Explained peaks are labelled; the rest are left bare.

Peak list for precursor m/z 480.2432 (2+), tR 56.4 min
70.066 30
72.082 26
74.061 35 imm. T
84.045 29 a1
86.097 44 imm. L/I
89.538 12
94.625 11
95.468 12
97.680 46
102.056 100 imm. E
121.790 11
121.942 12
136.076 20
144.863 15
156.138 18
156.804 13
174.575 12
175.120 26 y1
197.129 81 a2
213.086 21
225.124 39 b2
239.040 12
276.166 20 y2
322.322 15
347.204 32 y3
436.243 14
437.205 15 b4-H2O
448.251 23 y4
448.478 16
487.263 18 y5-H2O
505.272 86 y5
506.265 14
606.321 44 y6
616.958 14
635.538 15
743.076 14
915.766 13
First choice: [-17.0265]-QLETGTATR [99%]
Modified residues: cyclisation to pyroglutamate on the N-terminus | Molecular formula: C39H66N12O16 | Explained intensity: 60% | Residues whose order the peaks leave open: Q1-L2

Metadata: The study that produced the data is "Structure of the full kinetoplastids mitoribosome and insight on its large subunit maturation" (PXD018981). Organisms in this study: Leishmania tarentolae and Trypanosoma cruzi cruzi. Digestion protease: trypsin. The mass spectrometer was Q Exactive.